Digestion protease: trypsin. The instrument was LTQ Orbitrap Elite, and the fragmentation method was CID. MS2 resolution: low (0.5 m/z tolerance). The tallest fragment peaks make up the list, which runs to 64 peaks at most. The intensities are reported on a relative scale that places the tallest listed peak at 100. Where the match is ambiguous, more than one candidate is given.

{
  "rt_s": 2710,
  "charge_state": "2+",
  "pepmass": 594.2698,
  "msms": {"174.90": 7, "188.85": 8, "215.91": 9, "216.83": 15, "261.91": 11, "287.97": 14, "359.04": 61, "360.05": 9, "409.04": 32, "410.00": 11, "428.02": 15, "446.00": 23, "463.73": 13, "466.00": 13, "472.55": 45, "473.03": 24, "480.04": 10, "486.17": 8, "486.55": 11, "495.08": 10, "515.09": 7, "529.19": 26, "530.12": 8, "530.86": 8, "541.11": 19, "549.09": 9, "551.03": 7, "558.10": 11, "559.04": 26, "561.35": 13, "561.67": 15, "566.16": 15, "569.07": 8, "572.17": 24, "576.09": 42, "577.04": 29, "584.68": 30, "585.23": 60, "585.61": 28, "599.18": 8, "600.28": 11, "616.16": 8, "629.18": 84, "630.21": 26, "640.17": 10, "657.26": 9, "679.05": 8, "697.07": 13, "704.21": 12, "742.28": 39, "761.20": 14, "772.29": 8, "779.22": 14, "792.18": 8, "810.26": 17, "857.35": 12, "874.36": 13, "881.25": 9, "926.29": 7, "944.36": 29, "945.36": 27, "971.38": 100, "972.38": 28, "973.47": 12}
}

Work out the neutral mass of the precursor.
Using (m/z − 1.00728) × 2, the mass is 1186.525 Da.

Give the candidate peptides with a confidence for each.
SEGGDLGYFSR 0.99

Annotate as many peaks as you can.
ion	m/z
y1+	174.90
y2+	261.91
y3+	409.04
y4+	572.17
y5+	629.18
y6+	742.28
y7+	857.35
y9+	971.38
y9++	486.17
y10++	551.03
b2+	216.83
b5+	446.00
b6+	559.04
b7+	616.16
b8+	779.22
b9+	926.29
b5-H2O+	428.02
b6-H2O+	541.11
b8-H2O+	761.20
a2+	188.85
precursor-H2O++	585.23
y3+ iso1	410.00
y5+ iso1	630.21
y9+ iso1	972.38

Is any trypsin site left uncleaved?
It has none.

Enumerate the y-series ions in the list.
y1, y2, y3, y4, y5, y6, y7, y9 and y10.

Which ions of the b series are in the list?
b2, b5, b6, b7, b8 and b9.

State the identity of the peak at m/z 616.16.
For m/z 616.16, the assignment is b7+: the first 7 residues (SEGGDLG), charge 1+.